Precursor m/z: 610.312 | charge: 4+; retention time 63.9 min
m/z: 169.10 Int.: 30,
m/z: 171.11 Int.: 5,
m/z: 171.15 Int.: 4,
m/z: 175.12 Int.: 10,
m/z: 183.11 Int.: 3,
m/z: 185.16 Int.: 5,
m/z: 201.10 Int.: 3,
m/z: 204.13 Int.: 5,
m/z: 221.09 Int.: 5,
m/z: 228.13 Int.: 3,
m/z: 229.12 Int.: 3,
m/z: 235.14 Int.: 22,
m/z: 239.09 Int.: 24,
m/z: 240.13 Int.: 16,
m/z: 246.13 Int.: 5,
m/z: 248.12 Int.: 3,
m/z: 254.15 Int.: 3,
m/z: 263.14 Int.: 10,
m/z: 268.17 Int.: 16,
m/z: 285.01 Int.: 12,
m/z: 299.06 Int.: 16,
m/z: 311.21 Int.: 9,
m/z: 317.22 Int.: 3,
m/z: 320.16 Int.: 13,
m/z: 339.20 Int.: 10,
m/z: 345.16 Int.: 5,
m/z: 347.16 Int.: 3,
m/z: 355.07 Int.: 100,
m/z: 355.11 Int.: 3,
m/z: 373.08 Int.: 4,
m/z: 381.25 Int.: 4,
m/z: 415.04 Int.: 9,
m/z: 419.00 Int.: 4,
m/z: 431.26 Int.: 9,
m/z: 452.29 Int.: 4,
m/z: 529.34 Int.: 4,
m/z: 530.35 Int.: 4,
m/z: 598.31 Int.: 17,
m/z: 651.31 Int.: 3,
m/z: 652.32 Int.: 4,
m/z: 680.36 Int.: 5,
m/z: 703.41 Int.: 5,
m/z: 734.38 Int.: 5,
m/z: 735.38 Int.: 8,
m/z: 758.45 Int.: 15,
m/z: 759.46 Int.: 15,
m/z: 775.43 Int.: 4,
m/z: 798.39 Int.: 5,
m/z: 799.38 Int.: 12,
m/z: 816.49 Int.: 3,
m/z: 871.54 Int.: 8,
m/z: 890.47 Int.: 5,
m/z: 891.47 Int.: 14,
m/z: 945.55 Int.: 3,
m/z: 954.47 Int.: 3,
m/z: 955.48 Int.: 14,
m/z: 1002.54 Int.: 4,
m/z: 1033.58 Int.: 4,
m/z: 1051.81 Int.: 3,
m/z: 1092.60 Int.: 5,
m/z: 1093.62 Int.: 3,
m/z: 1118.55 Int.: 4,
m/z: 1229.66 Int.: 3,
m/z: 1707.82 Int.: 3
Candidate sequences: {"APAVLGNNEVDEHFELSK(cam)NLGK": "more likely than not, 75%"}
Neutral mass: 2437.219 Da
Fragment matches:
m/z: 169.10 Int.: 30 b2,
m/z: 171.11 Int.: 5 ?,
m/z: 171.15 Int.: 4 ?,
m/z: 175.12 Int.: 10 ?,
m/z: 183.11 Int.: 3 ?,
m/z: 185.16 Int.: 5 ?,
m/z: 201.10 Int.: 3 ?,
m/z: 204.13 Int.: 5 y2,
m/z: 221.09 Int.: 5 ?,
m/z: 228.13 Int.: 3 ?,
m/z: 229.12 Int.: 3 ?,
m/z: 235.14 Int.: 22 y6+++,
m/z: 239.09 Int.: 24 ?,
m/z: 240.13 Int.: 16 b3,
m/z: 246.13 Int.: 5 ?,
m/z: 248.12 Int.: 3 ?,
m/z: 254.15 Int.: 3 ?,
m/z: 263.14 Int.: 10 ?,
m/z: 268.17 Int.: 16 int. PAV,
m/z: 285.01 Int.: 12 ?,
m/z: 299.06 Int.: 16 ?,
m/z: 311.21 Int.: 9 a4,
m/z: 317.22 Int.: 3 y3,
m/z: 320.16 Int.: 13 ?,
m/z: 339.20 Int.: 10 b4,
m/z: 345.16 Int.: 5 ?,
m/z: 347.16 Int.: 3 ?,
m/z: 355.07 Int.: 100 ?,
m/z: 355.11 Int.: 3 ?,
m/z: 373.08 Int.: 4 ?,
m/z: 381.25 Int.: 4 int. PAVL,
m/z: 415.04 Int.: 9 ?,
m/z: 419.00 Int.: 4 ?,
m/z: 431.26 Int.: 9 y4,
m/z: 452.29 Int.: 4 b5,
m/z: 529.34 Int.: 4 ?,
m/z: 530.35 Int.: 4 ?,
m/z: 598.31 Int.: 17 ?,
m/z: 651.31 Int.: 3 ?,
m/z: 652.32 Int.: 4 ?,
m/z: 680.36 Int.: 5 ?,
m/z: 703.41 Int.: 5 y6,
m/z: 734.38 Int.: 5 ?,
m/z: 735.38 Int.: 8 ?,
m/z: 758.45 Int.: 15 ?,
m/z: 759.46 Int.: 15 ?,
m/z: 775.43 Int.: 4 ?,
m/z: 798.39 Int.: 5 ?,
m/z: 799.38 Int.: 12 ?,
m/z: 816.49 Int.: 3 y7,
m/z: 871.54 Int.: 8 ?,
m/z: 890.47 Int.: 5 ?,
m/z: 891.47 Int.: 14 ?,
m/z: 945.55 Int.: 3 y8,
m/z: 954.47 Int.: 3 ?,
m/z: 955.48 Int.: 14 ?,
m/z: 1002.54 Int.: 4 ?,
m/z: 1033.58 Int.: 4 ?,
m/z: 1051.81 Int.: 3 ?,
m/z: 1092.60 Int.: 5 y9,
m/z: 1093.62 Int.: 3 ?,
m/z: 1118.55 Int.: 4 ?,
m/z: 1229.66 Int.: 3 y10,
m/z: 1707.82 Int.: 3 ?

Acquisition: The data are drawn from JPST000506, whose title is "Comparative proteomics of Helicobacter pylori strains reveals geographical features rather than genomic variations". The sample: organism: Helicobacter pylori. Proteolysis was carried out with trypsin.